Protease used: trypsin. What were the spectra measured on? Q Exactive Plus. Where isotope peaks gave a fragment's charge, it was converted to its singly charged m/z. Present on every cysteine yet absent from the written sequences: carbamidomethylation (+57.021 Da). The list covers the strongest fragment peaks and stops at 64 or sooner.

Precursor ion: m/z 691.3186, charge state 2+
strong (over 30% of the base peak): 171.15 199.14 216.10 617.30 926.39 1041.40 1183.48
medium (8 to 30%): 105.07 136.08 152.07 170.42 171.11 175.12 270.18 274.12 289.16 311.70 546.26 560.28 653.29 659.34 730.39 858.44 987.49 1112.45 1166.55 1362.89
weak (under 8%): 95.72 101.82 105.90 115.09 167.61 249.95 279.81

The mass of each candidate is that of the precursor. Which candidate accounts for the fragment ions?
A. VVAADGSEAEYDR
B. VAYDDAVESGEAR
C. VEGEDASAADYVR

Answer A: VVAADGSEAEYDR.

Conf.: 99%
Fragment annotation: 175.12 y1, 653.29 y5, 926.39 y8, 1041.40 y9, 1112.45 y10, 1183.48 y11, 199.14 b2, 270.18 b3, 171.15 a2, 171.11 int VA, 136.08 imm(Y)